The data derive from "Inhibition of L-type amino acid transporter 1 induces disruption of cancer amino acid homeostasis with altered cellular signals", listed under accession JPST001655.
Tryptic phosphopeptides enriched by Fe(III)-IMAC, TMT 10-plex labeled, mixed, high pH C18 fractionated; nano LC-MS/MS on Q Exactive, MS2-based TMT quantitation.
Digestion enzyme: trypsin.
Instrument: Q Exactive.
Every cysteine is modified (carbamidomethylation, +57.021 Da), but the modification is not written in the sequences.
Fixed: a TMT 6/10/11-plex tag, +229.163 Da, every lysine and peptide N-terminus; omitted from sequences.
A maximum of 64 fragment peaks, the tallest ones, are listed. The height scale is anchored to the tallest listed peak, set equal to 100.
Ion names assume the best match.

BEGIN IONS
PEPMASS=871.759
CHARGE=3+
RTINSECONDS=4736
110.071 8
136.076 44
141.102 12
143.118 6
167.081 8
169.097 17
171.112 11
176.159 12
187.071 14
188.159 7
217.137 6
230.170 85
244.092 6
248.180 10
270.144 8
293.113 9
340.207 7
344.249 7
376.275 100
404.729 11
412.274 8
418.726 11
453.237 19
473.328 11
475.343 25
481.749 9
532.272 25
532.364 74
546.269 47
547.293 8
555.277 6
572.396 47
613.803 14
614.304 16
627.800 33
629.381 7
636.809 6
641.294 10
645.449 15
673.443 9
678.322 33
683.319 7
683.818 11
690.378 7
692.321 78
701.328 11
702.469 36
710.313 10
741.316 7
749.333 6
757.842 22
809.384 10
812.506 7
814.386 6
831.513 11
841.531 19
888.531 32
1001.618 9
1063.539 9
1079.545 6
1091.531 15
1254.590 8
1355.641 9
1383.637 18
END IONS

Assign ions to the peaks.
376.28,y1 +K
475.34,y2 +V
532.36,y3 +G
645.45,y4 +L
702.47,y5 +G
831.51,y6 +E
888.53,y7 +G
1001.62,y8 +L
418.73,b5²⁺
741.32,b10²⁺
690.38,b4-NH3
453.24,b6-H3PO4²⁺
481.75,b7-H3PO4²⁺
1091.53,b8-H3PO4
546.27,b8-H3PO4²⁺
1254.59,b9-H3PO4
627.80,b9-H3PO4²⁺
1383.64,b10-H3PO4
692.32,b10-H3PO4²⁺
757.84,b11-H3PO4²⁺
814.39,b12-H3PO4²⁺
143.12,int LG-CO
171.11,int LG
187.07,int GE
244.09,int GEG
293.11,int YE
136.08,Imm-Y
230.17,tag ion

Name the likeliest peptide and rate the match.
1) RTGYES[Phospho]GEYEMLGEGLGVK: near certain

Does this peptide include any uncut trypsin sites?
1 missed, following R1.